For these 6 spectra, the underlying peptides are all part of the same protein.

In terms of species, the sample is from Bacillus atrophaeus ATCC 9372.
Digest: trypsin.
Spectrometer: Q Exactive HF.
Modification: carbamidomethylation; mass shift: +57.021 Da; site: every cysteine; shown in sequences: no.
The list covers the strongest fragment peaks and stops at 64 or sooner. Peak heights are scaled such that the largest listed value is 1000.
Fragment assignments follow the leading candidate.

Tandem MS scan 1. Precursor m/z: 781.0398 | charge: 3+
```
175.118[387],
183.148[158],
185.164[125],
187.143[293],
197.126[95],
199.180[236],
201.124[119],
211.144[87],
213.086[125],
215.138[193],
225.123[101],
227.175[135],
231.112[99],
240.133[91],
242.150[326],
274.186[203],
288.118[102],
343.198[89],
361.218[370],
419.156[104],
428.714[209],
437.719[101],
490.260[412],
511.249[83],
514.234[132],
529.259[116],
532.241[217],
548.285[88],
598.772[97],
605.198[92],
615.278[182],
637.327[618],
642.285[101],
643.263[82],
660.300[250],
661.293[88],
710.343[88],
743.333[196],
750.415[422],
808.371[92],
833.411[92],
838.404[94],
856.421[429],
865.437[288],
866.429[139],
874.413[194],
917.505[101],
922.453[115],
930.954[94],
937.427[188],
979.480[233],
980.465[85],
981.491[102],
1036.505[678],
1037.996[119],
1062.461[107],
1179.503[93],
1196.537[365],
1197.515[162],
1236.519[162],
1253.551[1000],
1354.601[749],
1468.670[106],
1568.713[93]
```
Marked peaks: 175.118: y1 +R; 274.186: y2 +V; 361.218: y3 +S; 490.260: y4 +E; 637.327: y5 +F; 750.415: y6 +L; 865.437: y7 +D; 979.480: y8 +N; 1036.505: y9 +G; 1196.537: y10 +C; 598.772: y10++; 1253.551: y11 +G; 1354.601: y12 +T; 242.150: b2 +IQ; 343.198: b3 +T; 529.259: b5 +AD; 660.300: b6 +M; 1179.503: y10-NH3; 1236.519: y11-NH3; 225.123: b2-NH3; 511.249: b5-H2O; 642.285: b6-H2O; 856.421: b8-H2O; 187.143: int IT-CO; 197.126: int IT-H2O; 215.138: int IT; 288.118: int TAD; 419.156: int TADM
Interpretation: IQTADMITITGCGNDLFESVR
Conf.: 90%
Next best: none

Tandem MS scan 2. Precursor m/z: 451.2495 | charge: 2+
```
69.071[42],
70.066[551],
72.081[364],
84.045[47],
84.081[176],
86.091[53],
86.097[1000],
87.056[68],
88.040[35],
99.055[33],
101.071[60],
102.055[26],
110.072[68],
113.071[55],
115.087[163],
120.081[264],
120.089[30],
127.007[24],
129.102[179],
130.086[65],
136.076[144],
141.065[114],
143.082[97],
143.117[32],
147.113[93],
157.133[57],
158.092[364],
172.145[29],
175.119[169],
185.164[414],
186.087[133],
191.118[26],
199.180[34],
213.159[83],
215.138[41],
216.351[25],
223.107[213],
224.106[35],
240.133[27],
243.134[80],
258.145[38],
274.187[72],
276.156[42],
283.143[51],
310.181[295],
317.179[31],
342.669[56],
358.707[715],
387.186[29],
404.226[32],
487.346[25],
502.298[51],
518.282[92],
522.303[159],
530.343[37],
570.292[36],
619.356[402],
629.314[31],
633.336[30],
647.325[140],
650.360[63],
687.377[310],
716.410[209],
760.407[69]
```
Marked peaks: 175.119: y1 +R; 522.303: y4 +YAI; 619.356: y5 +P; 310.181: y5++; 716.410: y6 +P; 358.707: y6++; 186.087: b2 +NA; 283.143: b3 +P; 87.056: a1; 158.092: a2; 70.066: imm(P); 86.097: imm(L/I); 136.076: imm(Y)
Interpretation: NAPPYAIR
Conf.: 90%
Next best: none

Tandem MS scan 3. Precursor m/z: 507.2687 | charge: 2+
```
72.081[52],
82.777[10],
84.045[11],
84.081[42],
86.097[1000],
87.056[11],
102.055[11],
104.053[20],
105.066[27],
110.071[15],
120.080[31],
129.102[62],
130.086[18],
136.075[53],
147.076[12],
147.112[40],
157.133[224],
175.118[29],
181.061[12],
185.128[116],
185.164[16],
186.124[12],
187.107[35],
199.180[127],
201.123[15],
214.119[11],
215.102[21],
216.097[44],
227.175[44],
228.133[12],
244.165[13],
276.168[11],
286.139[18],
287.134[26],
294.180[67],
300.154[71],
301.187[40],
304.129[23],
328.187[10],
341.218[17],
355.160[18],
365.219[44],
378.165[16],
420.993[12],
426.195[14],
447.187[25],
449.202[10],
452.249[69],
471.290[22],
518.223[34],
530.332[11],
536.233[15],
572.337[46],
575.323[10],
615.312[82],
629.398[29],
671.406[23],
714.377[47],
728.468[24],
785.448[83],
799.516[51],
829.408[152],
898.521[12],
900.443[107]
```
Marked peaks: 147.112: y1 +K; 294.180: y2 +F; 365.219: y3 +A; 452.249: y4 +S; 615.312: y5 +Y; 714.377: y6 +V; 829.408: y7 +D; 900.443: y8 +A; 185.128: b2 +IA; 300.154: b3 +D; 129.102: y1-H2O; 130.086: y1-NH3; 276.168: y2-H2O; 157.133: a2; 187.107: int DV-CO; 215.102: int DV; 286.139: int ADV; 378.165: int DVY; 449.202: int ADVY; 72.081: imm(V); 84.081: imm(K-NH3); 86.097: imm(L/I); 120.080: imm(F); 136.075: imm(Y)
Interpretation: IADVYSAFK
Conf.: 99%
Next best: none

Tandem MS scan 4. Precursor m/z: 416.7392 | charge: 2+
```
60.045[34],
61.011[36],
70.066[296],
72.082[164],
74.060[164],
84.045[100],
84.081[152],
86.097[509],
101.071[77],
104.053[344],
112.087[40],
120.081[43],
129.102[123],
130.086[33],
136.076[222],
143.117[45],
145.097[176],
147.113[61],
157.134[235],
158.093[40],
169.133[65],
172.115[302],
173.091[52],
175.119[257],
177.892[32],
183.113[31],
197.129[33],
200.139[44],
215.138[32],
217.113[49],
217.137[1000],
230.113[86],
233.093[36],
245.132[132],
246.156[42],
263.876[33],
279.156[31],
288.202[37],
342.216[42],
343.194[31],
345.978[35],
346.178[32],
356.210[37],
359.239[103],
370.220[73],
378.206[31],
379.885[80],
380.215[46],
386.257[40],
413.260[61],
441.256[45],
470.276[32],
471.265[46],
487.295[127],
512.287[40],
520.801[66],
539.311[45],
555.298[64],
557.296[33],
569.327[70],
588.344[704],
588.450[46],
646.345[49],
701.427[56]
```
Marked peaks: 175.119: y1 +R; 246.156: y2 +A; 359.239: y3 +I; 487.295: y4 +Q; 588.344: y5 +T; 701.427: y6 +I; 245.132: b2 +MI; 346.178: b3 +T; 158.093: y1-NH3; 342.216: y3-NH3; 470.276: y4-NH3; 217.137: a2; 197.129: int IT-H2O; 215.138: int IT; 230.113: int TQ; 343.194: int ITQ; 74.060: imm(T); 84.045: imm(Q-NH3); 86.097: imm(L/I); 101.071: imm(Q); 104.053: imm(M); 112.087: imm(R-NH3)
Interpretation: MITQIAR
Conf.: 99%
Next best: none

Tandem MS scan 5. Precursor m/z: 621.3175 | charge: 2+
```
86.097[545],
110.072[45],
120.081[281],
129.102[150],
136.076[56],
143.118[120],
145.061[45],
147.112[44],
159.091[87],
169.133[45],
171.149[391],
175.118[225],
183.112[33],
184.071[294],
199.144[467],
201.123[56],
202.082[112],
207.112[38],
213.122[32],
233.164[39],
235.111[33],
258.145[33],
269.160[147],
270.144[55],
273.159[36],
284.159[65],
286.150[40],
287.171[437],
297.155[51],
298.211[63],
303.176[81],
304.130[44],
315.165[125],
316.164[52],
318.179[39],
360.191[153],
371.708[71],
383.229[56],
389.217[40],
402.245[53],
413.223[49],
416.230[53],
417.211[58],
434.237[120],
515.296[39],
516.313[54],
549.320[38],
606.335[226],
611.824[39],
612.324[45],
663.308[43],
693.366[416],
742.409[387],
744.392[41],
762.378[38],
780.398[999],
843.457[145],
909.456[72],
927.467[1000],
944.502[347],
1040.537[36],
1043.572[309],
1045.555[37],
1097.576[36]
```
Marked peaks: 175.118: y1 +R; 303.176: y2 +Q; 402.245: y3 +V; 606.335: y5 +GF; 693.366: y6 +S; 780.398: y7 +S; 927.467: y8 +F; 1097.576: y10 +GL; 145.061: b2 +GS; 202.082: b3 +G; 315.165: b4 +L; 286.150: y2-NH3; 909.456: y8-H2O; 184.071: b3-H2O; 297.155: b4-H2O; 287.171: a4; 258.145: int SGL; 318.179: int GLF; 86.097: imm(L/I); 120.081: imm(F)
Interpretation: GSGLFSSGFVQR
Conf.: 99%
Next best: none
Likely co-fragmented peptide: VVVTTPELLDR, charge 2, m/z 621.36; its peaks: 199.144: b2; 298.211: b3; 516.313: y4; 742.409: y6; 843.457: y7; 944.502: y8; 1043.572: y9

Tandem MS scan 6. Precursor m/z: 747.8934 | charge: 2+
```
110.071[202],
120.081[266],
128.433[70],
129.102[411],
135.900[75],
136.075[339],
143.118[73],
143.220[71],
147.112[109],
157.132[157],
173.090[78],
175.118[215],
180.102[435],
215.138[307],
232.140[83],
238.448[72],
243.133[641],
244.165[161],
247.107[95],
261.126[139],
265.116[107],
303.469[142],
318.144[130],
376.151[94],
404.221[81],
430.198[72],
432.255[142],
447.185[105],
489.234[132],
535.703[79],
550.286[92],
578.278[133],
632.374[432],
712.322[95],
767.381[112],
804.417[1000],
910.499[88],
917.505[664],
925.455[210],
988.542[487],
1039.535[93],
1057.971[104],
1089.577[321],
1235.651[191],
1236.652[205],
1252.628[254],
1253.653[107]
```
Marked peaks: 175.118: y1 +R; 232.140: y2 +G; 432.255: y4 +TV; 632.374: y6 +SL; 804.417: y8 +GD; 917.505: y9 +L; 988.542: y10 +A; 1089.577: y11 +T; 243.133: b2 +IE; 578.278: b5 +YTA; 489.234: b4-H2O; 215.138: a2; 550.286: a5; 173.090: int TA; 247.107: int YT-H2O; 265.116: int YT; 136.075: imm(Y)
Interpretation: IEYTALGDSLTVGR
Conf.: 99%
Next best: none

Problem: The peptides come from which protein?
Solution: Lysophospholipase (BATR1942_20770, A0ABN3ZIE5).

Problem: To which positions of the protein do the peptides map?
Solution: IEYTALGDSLTVGR (3-16), GSGLFSSGFVQR (17-28), IQTADMITITGCGNDLFESVR (69-89), MITQIAR (114-120), NAPPYAIR (125-132), IADVYSAFK (168-176).

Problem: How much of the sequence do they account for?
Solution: 71 of 212 residues; coverage 33%.